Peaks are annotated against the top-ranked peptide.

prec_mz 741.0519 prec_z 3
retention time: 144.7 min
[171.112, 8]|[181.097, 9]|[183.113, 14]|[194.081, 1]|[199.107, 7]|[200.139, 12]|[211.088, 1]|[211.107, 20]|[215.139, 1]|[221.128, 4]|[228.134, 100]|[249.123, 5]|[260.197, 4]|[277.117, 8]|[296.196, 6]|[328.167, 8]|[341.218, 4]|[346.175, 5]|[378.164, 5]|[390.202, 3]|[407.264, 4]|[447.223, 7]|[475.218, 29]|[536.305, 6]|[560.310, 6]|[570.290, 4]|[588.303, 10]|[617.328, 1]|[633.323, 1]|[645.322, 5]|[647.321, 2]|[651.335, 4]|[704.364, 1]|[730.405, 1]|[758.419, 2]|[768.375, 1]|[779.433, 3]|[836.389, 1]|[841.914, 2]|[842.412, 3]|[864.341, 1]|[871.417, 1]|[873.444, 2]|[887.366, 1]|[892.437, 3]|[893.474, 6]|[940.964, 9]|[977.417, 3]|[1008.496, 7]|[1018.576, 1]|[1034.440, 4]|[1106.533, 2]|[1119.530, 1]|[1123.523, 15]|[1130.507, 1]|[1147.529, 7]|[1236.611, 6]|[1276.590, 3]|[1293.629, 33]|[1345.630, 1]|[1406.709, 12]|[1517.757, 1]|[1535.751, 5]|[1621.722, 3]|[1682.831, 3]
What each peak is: y2 +IK 260.197, y3 +F 407.264, y4 +E 536.305, y5 +D 651.335, y6 +K 779.433, y7 +N 893.474, y8 +D 1008.496, y9 +D 1123.523, y10 +I 1236.611, y11 +G 1293.629, y11++ 647.321, y12 +I 1406.709, y13 +E 1535.751, y13++ 768.375, y14 +F 1682.831, y14++ 841.914, y15++ +T 892.437, y16++ +P 940.964, b2 +LN 228.134, b3 +I 341.218, y5-H2O 633.323, y11-NH3 1276.590, y13-H2O 1517.757, b2-NH3 211.107, a2 200.139, internal IG 171.112, internal PT-H2O 181.097, internal PT 199.107, internal TF-CO 221.128, internal TF 249.123, internal FE 277.117, internal PTF-H2O 328.167, internal PTF 346.175, internal TFE 378.164, internal FEI 390.202, internal FEIG 447.223, internal PTFE 475.218, internal PTFEI 588.303, internal PTFEIG 645.322, y14++ M+1 842.412
First choice: LNIPTFEIGIDDNKDEFIK [99%]
Elemental formula: C101H157N23O33
Monoisotopic mass: 2220.1314 Da
From protein: Elongation factor 1-gamma, putative (PBANKA_1352000, A0A509AY13)
Taxon: Plasmodium berghei
Residues whose order the peaks leave open: L1-N2, I18-K19

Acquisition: Peptides were generated by digestion with trypsin. Data acquired on Q Exactive Plus.